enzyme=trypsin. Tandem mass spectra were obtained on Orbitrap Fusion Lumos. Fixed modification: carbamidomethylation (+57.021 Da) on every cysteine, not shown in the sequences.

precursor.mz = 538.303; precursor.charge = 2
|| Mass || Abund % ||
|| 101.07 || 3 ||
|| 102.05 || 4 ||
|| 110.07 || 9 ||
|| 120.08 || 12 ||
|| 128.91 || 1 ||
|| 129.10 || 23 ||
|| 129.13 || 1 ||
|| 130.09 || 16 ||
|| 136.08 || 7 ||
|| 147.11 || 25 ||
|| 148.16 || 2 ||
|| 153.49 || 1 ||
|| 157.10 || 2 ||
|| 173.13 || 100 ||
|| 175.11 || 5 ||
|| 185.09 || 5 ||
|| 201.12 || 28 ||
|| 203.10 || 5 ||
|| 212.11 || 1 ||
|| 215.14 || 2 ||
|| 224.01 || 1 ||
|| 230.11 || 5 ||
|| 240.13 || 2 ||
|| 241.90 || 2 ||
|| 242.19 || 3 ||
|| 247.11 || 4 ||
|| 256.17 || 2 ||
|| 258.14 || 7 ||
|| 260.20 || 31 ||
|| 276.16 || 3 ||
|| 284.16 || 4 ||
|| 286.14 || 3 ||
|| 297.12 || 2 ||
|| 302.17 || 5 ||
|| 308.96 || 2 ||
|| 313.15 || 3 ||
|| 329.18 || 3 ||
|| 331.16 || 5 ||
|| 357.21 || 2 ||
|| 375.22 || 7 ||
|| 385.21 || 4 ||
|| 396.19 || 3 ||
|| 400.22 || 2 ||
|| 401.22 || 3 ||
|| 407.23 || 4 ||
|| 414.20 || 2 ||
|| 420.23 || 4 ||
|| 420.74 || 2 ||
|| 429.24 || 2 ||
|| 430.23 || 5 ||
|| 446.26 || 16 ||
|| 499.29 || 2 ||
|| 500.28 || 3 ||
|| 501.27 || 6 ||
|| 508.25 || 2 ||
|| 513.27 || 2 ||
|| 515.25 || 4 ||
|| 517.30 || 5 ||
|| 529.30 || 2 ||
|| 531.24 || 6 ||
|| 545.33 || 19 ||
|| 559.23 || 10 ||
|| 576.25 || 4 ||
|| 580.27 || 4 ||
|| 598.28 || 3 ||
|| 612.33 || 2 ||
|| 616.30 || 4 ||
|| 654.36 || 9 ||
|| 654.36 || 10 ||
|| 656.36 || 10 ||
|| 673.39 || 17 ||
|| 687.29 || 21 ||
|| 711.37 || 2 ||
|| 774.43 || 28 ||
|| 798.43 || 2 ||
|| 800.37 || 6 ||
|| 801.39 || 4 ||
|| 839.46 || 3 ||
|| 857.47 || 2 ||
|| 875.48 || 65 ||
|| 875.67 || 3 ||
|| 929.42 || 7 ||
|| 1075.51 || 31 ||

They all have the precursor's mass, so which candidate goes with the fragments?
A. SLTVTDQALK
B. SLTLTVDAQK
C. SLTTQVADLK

C, SLTTQVADLK. Count the b and y ions that match: 6 for A, 5 for B and 10 for C.

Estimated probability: 0.99
Peaks accounted for: imm. Q 101.07, y1-H2O 129.10, y1-NH3 130.09, y1 147.11, a2 173.13, int. TT-CO 175.11, int. TT-H2O 185.09, b2 201.12, int. TT 203.10, int. LT 215.14, int. TQ 230.11, y2-H2O 242.19, y2 260.20, b3-H2O 284.16, int. VAD 286.14, b3 302.17, int. TTQ-H2O 313.15, int. TQV 329.18, int. TTQ 331.16, y3-H2O 357.21, y3 375.22, b4-H2O 385.21, int. TQVA 400.22, int. QVAD 414.20, y4 446.26, b5-H2O 513.27, precursor-H2O++ 529.30, y5 545.33, y6-NH3 656.36, y6 673.39, y7 774.43, y8-H2O 857.47, y8 875.48